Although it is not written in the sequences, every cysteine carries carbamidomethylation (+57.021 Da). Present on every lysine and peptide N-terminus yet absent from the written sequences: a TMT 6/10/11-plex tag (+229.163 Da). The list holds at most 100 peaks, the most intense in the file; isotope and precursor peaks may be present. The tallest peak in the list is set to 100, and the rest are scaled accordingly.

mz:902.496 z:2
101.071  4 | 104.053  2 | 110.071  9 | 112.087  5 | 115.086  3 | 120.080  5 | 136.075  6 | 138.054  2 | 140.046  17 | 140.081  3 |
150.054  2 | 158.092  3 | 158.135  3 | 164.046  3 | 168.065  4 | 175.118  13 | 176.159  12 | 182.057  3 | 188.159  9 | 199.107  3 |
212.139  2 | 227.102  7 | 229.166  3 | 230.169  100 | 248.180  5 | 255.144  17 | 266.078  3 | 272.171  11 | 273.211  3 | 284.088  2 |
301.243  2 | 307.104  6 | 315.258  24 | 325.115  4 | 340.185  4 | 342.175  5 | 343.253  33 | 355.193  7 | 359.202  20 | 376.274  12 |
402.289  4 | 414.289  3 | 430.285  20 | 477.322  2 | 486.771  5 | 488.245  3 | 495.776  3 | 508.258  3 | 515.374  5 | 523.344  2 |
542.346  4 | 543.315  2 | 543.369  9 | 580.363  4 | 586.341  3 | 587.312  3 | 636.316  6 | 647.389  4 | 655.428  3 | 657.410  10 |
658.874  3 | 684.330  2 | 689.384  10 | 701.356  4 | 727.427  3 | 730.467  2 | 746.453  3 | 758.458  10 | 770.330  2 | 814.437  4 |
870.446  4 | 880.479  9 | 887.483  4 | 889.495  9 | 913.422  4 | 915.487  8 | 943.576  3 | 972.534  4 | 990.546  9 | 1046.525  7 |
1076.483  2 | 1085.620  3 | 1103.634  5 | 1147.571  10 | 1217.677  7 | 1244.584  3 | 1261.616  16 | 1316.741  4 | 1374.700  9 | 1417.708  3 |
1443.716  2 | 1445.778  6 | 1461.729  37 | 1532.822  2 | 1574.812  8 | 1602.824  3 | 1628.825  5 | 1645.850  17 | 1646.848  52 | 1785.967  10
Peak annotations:
175.118	y1
272.171	y2
359.202	y3
488.245	y4
587.312	y5
701.356	y6
814.437	y7
915.487	y8
1046.525	y9
1147.571	y10
1261.616	y11
1374.700	y12
1461.729	y13
343.253	b1
430.285	b2
543.369	b3
657.410	b4
758.458	b5
889.495	b6
990.546	b7
1103.634	b8
1217.677	b9
1316.741	b10
1445.778	b11
1532.822	b12
158.092	y1-NH3
255.144	y2-NH3
342.175	y3-NH3
684.330	y6-NH3
1244.584	y11-NH3
1443.716	y13-H2O
972.534	b7-H2O
1085.620	b8-H2O
315.258	a1
402.289	a2
515.374	a3
730.467	a5
104.053	M immonium
112.087	R-NH3 immonium
230.169	cleaved tag
What it could be:
1) ISLNTMTLNVESPR (firm)
Formula: C74[13C]4H135N20[15N]O25S
Calculated mass: 1802.9763 Da
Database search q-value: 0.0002
Precursor neutral mass: 1802.977 Da
Order not fixed by the main ion series: none

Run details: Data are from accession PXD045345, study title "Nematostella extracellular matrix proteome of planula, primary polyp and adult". Biological source: Nematostella vectensis. Experimental condition: material: decellularized mesoglea (extracellular matrix). Protease for the digest: trypsin. Mass spectrometer: Q Exactive.